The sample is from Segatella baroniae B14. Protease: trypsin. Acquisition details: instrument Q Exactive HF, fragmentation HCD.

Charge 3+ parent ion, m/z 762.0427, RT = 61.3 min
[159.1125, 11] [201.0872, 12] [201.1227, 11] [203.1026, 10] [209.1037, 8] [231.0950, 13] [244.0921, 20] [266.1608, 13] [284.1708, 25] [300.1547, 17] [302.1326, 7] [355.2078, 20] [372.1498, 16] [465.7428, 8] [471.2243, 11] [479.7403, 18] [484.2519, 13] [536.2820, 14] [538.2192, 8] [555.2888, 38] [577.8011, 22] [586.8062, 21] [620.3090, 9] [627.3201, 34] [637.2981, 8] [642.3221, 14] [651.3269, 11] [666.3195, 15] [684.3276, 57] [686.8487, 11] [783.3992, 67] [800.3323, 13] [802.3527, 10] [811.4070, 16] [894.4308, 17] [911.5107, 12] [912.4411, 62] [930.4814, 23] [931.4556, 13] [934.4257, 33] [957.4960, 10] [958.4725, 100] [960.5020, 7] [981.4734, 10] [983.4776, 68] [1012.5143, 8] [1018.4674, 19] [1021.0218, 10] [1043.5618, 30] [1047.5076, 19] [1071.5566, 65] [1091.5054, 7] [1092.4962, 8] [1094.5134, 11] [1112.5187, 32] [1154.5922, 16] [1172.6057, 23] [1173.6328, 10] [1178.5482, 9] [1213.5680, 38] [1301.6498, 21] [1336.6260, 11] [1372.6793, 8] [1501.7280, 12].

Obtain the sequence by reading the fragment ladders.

A neutral mass of 2283.106 Da follows from the precursor at m/z 762.0427 with charge 3+.

y series from the C-terminal end, starting value H2O + H+ (19.018):
y2 284.1708: +265.1530 = possibly H + K (order not shown)
y3 355.2078: +71.0370 = A
y4 484.2519: +129.0441 = E
y5 555.2888: +71.0369 = A
y6 684.3276: +129.0388 = E
y7 783.3992: +99.0716 = V
y8 912.4411: +129.0419 = E
y9 983.4776: +71.0365 = A
y10 1112.5187: +129.0411 = E
y11 1213.5680: +101.0493 = T
From the last y ion to the intact peptide (MH+): 1070.55 = an unresolved gap

Starting from a proton (1.007), the b series reads from the N-terminus:
b2 244.0921: +243.0848 = possibly D + Q, or E + N, or G + W (order not shown)
b3 372.1498: +128.0577 = Q
b4 471.2243: +99.0745 = V
b5 627.3201: +156.0958 = R
b7 811.4070: +184.0869 = possibly P + S (order not shown)
b8 958.4725: +147.0655 = F
b9 1071.5566: +113.0841 = L/I
b10 1172.6057: +101.0491 = T
b11 1301.6498: +129.0441 = E
b12 1372.6793: +71.0295 = A
b13 1501.7280: +129.0487 = E

Reading, N- to C-terminus: {243.0848}QVR{184.0869}FLTEAEVEAEA{265.1530} (unresolved stretches are given as masses). Read L as L or I.

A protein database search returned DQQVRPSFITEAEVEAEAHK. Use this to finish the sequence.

243.0848: DQ, 243.086 by calculation
184.0869: PS, 184.085 by calculation
265.1530: HK, 265.154 by calculation
Its calculated mass is 2283.113 Da, and the precursor gives 2283.106.

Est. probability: 99%
Assigned peaks:
958.4725  b8
983.4776  y9
783.3992  y7
1071.5566  b9
912.4411  y8
684.3276  y6
1213.5680  y11
555.2888  y5
627.3201  b5
1112.5187  y10
1043.5618  a9
284.1708  y2
1172.6057  b10
930.4814  a8
577.8011  b10-H2O^2
1301.6498  b11
586.8062  b10^2
355.2078  y3
244.0921  b2
479.7403  b8^2
894.4308  y8-H2O
300.1547  int(AEV)
811.4070  b7
372.1498  b3
1154.5922  b10-H2O
666.3195  y6-H2O
536.2820  b9^2
642.3221  b11-H2O^2
266.1608  y2-H2O
231.0950  int(TE)
484.2519  y4
1501.7280  b13
201.0872  int(EA)
471.2243  b4
651.3269  b11^2
686.8487  b12^2
1094.5134  y10-H2O
1021.0218  y18^2
203.1026  int(TE-CO)
1012.5143  y18-NH3^2
1372.6793  b12
209.1037  int(AH)
302.1326  int(TEA)